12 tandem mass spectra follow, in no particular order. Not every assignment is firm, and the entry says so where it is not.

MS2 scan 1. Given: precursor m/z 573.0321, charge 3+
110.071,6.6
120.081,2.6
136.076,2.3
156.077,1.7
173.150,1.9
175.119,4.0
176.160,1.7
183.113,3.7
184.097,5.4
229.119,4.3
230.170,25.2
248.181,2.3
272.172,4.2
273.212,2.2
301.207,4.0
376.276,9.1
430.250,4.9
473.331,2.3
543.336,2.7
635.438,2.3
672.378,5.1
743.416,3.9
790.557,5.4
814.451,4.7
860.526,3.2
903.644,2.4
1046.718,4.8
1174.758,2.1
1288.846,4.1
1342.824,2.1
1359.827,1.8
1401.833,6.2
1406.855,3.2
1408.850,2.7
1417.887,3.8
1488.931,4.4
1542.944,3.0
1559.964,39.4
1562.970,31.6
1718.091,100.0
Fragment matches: y1 376.28, y3 790.56, y4 903.64, y7 1174.76, b1 301.21, b2 430.25, b3 543.34, b4 672.38, b5 743.42, b6 814.45, a1 273.21, intact tag 230.17
Candidates, best first: {"(tmt)-AELEAALGK(tmt)K(tmt)": "probable"}

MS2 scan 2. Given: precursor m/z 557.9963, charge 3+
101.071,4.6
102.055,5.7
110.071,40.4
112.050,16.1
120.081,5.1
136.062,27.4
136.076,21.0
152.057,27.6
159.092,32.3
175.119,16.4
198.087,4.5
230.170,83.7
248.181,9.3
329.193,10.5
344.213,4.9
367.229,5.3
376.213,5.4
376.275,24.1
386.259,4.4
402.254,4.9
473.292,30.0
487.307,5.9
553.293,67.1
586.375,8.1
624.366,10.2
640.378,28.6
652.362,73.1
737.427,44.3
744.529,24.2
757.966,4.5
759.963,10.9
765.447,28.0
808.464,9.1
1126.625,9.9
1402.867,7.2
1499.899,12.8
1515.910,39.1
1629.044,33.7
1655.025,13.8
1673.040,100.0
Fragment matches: y1 175.12, y3 329.19, y6 640.38, y7 737.43, y8 808.46, b1 367.23, b3 553.29, b4 652.36, b5 765.45, a4 624.37, immonium H 110.07, intact tag 230.17
Candidates, best first: {"(tmt)-HADVIVAPPTLPGR": "confident"}

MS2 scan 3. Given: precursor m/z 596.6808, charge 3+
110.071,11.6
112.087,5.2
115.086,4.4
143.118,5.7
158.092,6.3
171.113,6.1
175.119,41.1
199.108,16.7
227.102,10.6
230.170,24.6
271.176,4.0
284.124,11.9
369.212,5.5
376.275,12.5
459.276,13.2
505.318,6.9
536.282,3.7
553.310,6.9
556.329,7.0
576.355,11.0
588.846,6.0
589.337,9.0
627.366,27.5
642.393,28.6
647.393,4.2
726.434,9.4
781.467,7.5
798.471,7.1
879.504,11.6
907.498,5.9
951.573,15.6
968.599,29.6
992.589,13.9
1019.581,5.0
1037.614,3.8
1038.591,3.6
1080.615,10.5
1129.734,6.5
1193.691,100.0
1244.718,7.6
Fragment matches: y1 376.28, y2 505.32, y3 576.36, y4 647.39, b2 459.28, b3 556.33, b4 627.37, b5 726.43, intact tag 230.17
Candidates, best first: {"(tmt)-TQPAVATAATAAEK(tmt)": "confident"}

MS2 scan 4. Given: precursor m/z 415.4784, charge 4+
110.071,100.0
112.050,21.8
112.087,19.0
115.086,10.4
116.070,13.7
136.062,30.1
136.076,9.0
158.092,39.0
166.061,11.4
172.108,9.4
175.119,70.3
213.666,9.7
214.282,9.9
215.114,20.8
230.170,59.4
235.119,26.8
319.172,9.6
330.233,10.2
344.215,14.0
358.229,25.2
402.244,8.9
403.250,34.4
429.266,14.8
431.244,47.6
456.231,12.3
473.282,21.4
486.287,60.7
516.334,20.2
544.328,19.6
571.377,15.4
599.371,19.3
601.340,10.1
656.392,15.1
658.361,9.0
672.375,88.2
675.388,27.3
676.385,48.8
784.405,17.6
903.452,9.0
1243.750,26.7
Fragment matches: y1 175.12, y3 319.17, y4 456.23, y7 784.41, b2 344.22, b3 431.24, b4 544.33, y1-NH3 158.09, y8-H2O 903.45, a3 403.25, a4 516.33, immonium H 110.07, immonium R-NH3 112.09, intact tag 230.17
Candidates, best first: {"(tmt)-GGSLPPHTQVHGSR": "confident"}

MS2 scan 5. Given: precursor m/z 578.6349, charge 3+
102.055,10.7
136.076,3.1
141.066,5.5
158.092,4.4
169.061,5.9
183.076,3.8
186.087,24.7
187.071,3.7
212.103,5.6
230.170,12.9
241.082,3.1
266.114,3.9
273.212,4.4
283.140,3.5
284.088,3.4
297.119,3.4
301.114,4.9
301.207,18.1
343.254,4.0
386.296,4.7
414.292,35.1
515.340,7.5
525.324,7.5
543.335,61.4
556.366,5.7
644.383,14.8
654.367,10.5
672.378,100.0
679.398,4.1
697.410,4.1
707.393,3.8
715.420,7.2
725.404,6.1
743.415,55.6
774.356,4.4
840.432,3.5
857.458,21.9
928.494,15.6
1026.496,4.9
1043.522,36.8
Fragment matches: y8 774.36, b1 343.25, b3 556.37, y1-NH3 158.09, immonium E 102.06, intact tag 230.17
Candidates, best first: {"(tmt)-LVNVSSMGGGAPMER": "possible"}

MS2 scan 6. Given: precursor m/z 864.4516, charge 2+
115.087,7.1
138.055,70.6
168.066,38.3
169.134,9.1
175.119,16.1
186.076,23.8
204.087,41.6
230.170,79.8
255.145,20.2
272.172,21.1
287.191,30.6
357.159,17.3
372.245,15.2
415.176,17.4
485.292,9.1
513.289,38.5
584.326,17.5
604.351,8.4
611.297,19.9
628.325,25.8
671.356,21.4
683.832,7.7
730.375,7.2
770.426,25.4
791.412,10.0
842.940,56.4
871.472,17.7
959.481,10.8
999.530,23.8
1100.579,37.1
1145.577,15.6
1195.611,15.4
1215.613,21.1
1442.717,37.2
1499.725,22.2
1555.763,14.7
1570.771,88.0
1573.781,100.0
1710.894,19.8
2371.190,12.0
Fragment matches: y1 175.12, y2 272.17, y5 628.33, y11 1215.61, b1 287.19, b3 513.29, b4 584.33, b5 671.36, b6 770.43, b7 871.47, b8 999.53, b9 1100.58, y2-NH3 255.15, y3-NH3 415.18, y5-NH3 611.30, a3 485.29, int PVC(cam) 357.16, intact tag 230.17
Candidates, best first: {"(tmt)-GPEASVTQTPVC(cam)PR": "confident"}

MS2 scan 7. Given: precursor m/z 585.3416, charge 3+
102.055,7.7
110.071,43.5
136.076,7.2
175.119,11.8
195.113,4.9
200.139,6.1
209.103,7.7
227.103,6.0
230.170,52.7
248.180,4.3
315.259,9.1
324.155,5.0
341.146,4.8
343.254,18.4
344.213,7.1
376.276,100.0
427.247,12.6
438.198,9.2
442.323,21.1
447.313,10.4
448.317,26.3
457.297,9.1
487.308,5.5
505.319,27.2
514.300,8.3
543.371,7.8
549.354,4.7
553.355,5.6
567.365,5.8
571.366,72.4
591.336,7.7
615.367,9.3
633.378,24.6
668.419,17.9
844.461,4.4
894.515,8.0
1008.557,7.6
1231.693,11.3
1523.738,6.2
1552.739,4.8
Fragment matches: y1 376.28, y2 505.32, y3 633.38, b1 343.25, b2 442.32, b3 571.37, b4 668.42, b6 894.52, b7 1008.56, y2-H2O 487.31, y3-H2O 615.37, b3-H2O 553.36, b9-H2O 1231.69, a1 315.26, a3 543.37, int PP 195.11, int EP 227.10, int EPP 324.16, int PEN 341.15, int PPEN 438.20, immonium E 102.06, intact tag 230.17
Candidates, best first: {"(tmt)-IVEPPENIQEK(tmt)": "confident"}

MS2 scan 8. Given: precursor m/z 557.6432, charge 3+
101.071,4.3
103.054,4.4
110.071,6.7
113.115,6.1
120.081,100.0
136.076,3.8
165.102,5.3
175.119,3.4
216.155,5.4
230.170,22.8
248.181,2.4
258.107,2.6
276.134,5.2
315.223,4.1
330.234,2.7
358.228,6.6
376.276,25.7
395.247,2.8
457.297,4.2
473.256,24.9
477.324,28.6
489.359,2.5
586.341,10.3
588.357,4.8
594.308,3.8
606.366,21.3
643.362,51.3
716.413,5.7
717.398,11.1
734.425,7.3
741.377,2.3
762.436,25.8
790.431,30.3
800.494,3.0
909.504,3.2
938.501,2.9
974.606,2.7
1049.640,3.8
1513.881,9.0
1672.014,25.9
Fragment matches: y1 376.28, y2 477.32, y3 606.37, y4 734.43, b1 358.23, b2 473.26, b3 586.34, b4 643.36, b5 790.43, y3-H2O 588.36, y4-H2O 716.41, y4-NH3 717.40, a1 330.23, a5 762.44, int QE 258.11, int FQ 276.13, immonium Q 101.07, immonium F 120.08, intact tag 230.17
Candidates, best first: {"(tmt)-QDLGFFQETK(tmt)": "confident"}

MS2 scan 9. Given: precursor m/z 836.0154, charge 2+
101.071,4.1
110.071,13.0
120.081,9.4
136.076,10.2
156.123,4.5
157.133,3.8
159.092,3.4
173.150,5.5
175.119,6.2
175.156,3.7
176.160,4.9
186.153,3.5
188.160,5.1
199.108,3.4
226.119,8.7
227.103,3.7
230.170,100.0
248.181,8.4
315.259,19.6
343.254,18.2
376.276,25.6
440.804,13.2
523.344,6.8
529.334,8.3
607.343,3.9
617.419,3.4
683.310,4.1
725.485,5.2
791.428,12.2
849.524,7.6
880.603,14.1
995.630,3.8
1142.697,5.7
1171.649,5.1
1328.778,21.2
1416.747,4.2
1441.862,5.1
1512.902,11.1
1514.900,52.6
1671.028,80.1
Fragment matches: y1 376.28, y2 523.34, y3 880.60, y4 995.63, y5 1142.70, y6 1328.78, b1 343.25, b2 529.33, b4 791.43, a1 315.26, parent 1671.03, immonium F 120.08, immonium W 159.09, intact tag 230.17
Candidates, best first: {"(tmt)-IWFDK(tmt)FK(tmt)": "confident"}

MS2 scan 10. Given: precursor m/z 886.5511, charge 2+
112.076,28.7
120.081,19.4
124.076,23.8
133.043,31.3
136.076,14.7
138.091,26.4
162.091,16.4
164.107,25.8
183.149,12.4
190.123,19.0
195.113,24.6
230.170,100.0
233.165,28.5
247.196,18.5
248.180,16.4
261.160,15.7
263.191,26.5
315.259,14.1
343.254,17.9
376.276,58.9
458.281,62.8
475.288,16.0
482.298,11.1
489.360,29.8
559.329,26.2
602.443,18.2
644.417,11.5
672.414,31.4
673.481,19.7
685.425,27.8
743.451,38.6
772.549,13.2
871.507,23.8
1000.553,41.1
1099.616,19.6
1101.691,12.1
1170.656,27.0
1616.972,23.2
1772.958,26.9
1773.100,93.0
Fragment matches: y1 376.28, y2 489.36, y3 602.44, y4 673.48, y5 772.55, b1 343.25, b2 458.28, b3 559.33, b4 672.41, b5 743.45, b6 871.51, b7 1000.55, b8 1099.62, b9 1170.66, a1 315.26, a4 644.42, intact tag 230.17
Candidates, best first: {"(tmt)-LDTLAQEVALLK(tmt)": "confident"}

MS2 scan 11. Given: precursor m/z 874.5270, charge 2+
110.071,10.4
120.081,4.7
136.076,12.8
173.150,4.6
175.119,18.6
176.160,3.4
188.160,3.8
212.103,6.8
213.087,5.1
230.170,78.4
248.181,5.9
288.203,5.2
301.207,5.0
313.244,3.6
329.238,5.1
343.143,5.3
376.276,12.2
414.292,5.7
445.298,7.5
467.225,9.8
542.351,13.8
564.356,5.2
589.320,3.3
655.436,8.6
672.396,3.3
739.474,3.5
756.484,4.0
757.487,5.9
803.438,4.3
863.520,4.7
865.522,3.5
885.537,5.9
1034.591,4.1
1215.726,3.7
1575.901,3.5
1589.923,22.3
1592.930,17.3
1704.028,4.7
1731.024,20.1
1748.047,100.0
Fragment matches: y1 376.28, y3 564.36, y5 863.52, b1 329.24, b6 885.54, y2-H2O 445.30, parent-H2O++ 865.52, parent 1748.05, intact tag 230.17
Candidates, best first: {"(tmt)-VTALRDWITSK(tmt)": "probable"}

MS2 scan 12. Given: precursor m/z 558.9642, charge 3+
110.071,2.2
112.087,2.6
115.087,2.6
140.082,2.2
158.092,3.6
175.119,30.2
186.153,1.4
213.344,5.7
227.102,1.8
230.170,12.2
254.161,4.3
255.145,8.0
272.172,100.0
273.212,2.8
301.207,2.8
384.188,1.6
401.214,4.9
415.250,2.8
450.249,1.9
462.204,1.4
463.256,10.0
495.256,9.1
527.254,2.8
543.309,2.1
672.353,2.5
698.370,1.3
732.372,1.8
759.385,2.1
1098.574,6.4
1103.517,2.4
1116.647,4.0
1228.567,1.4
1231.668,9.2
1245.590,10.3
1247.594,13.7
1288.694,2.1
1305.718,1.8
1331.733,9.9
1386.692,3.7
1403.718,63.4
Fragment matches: y1 175.12, y2 272.17, b1 301.21, b2 415.25, b3 543.31, b4 672.35, b5 759.39, b6 1116.65, b7 1231.67, b8 1288.69, b9 1403.72, y1-NH3 158.09, y2-H2O 254.16, y2-NH3 255.15, b9-NH3 1386.69, a1 273.21, immonium R-NH3 112.09, intact tag 230.17
Candidates, best first: {"(tmt)-ANQESK(tmt)DGDPR": "confident"}

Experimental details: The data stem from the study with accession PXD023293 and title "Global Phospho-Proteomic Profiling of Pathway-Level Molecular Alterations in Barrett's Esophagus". Organism: Homo sapiens. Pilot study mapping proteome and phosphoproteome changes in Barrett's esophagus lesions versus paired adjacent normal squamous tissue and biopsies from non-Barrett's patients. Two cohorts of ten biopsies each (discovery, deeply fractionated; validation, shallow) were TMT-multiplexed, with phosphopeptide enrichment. Protein digestion was performed with trypsin. Acquired on Q Exactive HF-X. These are deconvoluted peaks, so an ion of higher charge, the precursor included, can appear at its 1+ m/z.